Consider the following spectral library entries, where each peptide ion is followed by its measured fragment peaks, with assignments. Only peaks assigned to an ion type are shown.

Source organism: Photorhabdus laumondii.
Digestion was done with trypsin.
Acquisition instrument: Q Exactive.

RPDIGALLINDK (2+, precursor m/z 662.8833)
129.103 = 51 = y1-H2O
130.087 = 29 = y1-NH3
147.113 = 62 = y1
199.181 = 8 = internal LL-CO
227.176 = 8 = internal LL
228.134 = 7 = internal IN
230.078 = 6 = internal ND
244.129 = 10 = y2-H2O
254.161 = 20 = b2
262.140 = 60 = y2
341.217 = 8 = internal LIN
343.160 = 7 = internal IND
359.156 = 32 = y3-NH3
362.212 = 9 = b7(2+)
369.188 = 39 = b3
376.183 = 83 = y3
418.753 = 11 = b8(2+)
472.241 = 7 = y4-NH3
482.274 = 6 = b4
489.267 = 26 = y4
602.352 = 12 = y5
610.331 = 18 = b6
653.878 = 20 = precursor-H2O(2+)
654.372 = 43 = precursor-NH3(2+)
695.422 = 8 = a7
723.415 = 62 = b7
808.505 = 18 = a8
836.500 = 100 = b8
921.588 = 23 = a9
949.584 = 58 = b9
956.580 = 14 = y9
1063.628 = 26 = b10
1168.660 = 6 = y11
1178.656 = 31 = b11
Posterior probability: 99%

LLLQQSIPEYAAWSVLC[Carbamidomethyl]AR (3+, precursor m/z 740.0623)
159.092 = 59 = immonium W
175.119 = 10 = y1
199.108 = 8 = internal PE-CO
199.181 = 7 = a2
227.103 = 27 = internal PE
227.176 = 12 = b2
230.130 = 3 = internal AW-CO
235.108 = 4 = internal YA
242.150 = 7 = internal LQ
246.156 = 7 = y2
257.125 = 5 = internal QQ
258.124 = 6 = internal AW
274.121 = 3 = internal WS
340.260 = 3 = b3
355.234 = 4 = internal LLQ
370.210 = 5 = internal LQQ
389.160 = 4 = y3-NH3
390.166 = 18 = internal PEY
406.187 = 24 = y3
437.716 = 6 = y7-NH3(2+)
446.229 = 4 = y7(2+)
461.202 = 11 = internal PEYA
468.319 = 5 = b4
483.294 = 3 = internal LLQQ
519.272 = 47 = y4
532.241 = 8 = internal PEYAA
596.377 = 7 = b5
618.340 = 37 = y5
665.399 = 9 = b6-H2O
683.412 = 10 = b6
687.368 = 3 = y6-H2O
705.372 = 100 = y6
711.849 = 3 = y12(2+)
712.341 = 3 = y12(2+)+i
718.320 = 4 = internal PEYAAW
768.498 = 3 = a7
778.484 = 18 = b7-H2O
796.496 = 28 = b7
873.439 = 3 = y7-H2O
874.432 = 3 = y7-NH3
891.452 = 69 = y7
962.489 = 36 = y8
1004.580 = 4 = b9-H2O
1022.590 = 16 = b9
1033.526 = 17 = y9
1196.596 = 9 = y10
1309.720 = 3 = b12-H2O
1327.729 = 3 = b12
1422.684 = 6 = y12
Posterior probability: 99%

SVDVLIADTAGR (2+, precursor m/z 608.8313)
86.097 = 26 = immonium L/I
158.093 = 2 = y1-NH3
159.077 = 3 = internal AD-CO
159.113 = 86 = a2
175.119 = 9 = y1
185.165 = 4 = internal VL-CO
187.072 = 2 = internal AD
187.108 = 65 = b2
199.181 = 5 = internal LI-CO
213.160 = 5 = internal VL
215.102 = 18 = internal VD
227.175 = 4 = internal LI
232.140 = 4 = y2
284.124 = 5 = b3-H2O
302.135 = 100 = b3
303.177 = 5 = y3
314.172 = 2 = internal VDV
328.187 = 12 = internal DVL
373.209 = 25 = a4
383.193 = 8 = b4-H2O
401.203 = 34 = b4
404.225 = 40 = y4
441.271 = 3 = internal DVLI
486.293 = 7 = a5
496.277 = 8 = b5-H2O
514.288 = 14 = b5
519.253 = 24 = y5
590.290 = 81 = y6
703.374 = 95 = y7
816.458 = 79 = y8
915.526 = 19 = y9
1030.554 = 50 = y10
Posterior probability: 99%

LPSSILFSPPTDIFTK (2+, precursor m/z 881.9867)
147.113 = 5 = y1
183.149 = 10 = a2
185.092 = 8 = internal PS
201.123 = 3 = internal SI
211.144 = 12 = b2
248.161 = 11 = y2
254.114 = 12 = internal PSS-H2O
270.146 = 4 = internal SSI-H2O
272.125 = 9 = internal PSS
288.156 = 3 = internal SSI
296.198 = 3 = internal SIL-H2O
298.175 = 7 = b3
314.206 = 3 = internal SIL
357.214 = 12 = a4
367.198 = 29 = b4-H2O
385.208 = 32 = b4
395.229 = 14 = y3
411.187 = 11 = internal PPTD
470.298 = 27 = a5
480.282 = 24 = b5-H2O
498.292 = 31 = b5
508.313 = 11 = y4
524.271 = 7 = internal PPTDI
583.384 = 11 = a6
593.366 = 3 = b6-H2O
611.382 = 11 = b6
623.339 = 4 = y5
645.363 = 10 = internal PSSILF
671.339 = 6 = internal PPTDIF
740.436 = 3 = b7-H2O
821.441 = 9 = y7
825.444 = 4 = y15(2+)
827.467 = 6 = b8-H2O
845.479 = 5 = b8
900.484 = 6 = y8-H2O
918.494 = 100 = y8
987.519 = 4 = y9-H2O
1005.526 = 56 = y9
1134.583 = 4 = y10-H2O
1152.594 = 49 = y10
1255.663 = 4 = b12
1265.679 = 44 = y11
1378.767 = 6 = y12
1465.790 = 4 = y13
1552.826 = 10 = y14
Posterior probability: 99%

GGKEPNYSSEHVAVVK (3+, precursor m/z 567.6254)
129.102 = 100 = y1-H2O
130.087 = 26 = y1-NH3
136.076 = 23 = immonium Y
147.113 = 35 = y1
186.124 = 10 = internal GK
212.103 = 19 = internal PN
243.145 = 16 = b3
246.181 = 20 = y2
326.710 = 8 = y6(2+)
344.194 = 5 = a4
345.251 = 4 = y3
354.178 = 20 = b4-H2O
372.188 = 45 = b4
375.165 = 7 = internal PNY
416.286 = 14 = y4
434.750 = 4 = y8(2+)
478.262 = 7 = y9(2+)
515.357 = 9 = y5
529.610 = 4 = y14(3+)
559.799 = 5 = y10(2+)
561.955 = 4 = precursor-NH3(3+)
562.288 = 5 = precursor-NH3(3+)+i
583.284 = 11 = b6
593.759 = 10 = b11(2+)
616.820 = 8 = y11(2+)
643.289 = 8 = b12(2+)
652.414 = 10 = y6
656.335 = 4 = y12-H2O(2+)
656.832 = 6 = y12-NH3(2+)
665.343 = 39 = y12(2+)
678.813 = 22 = b13(2+)
720.859 = 11 = y13-H2O(2+)
728.347 = 15 = b14(2+)
746.343 = 5 = b7
781.457 = 7 = y7
868.490 = 16 = y8
955.520 = 23 = y9
1118.583 = 10 = y10
1232.632 = 5 = y11
Posterior probability: 99%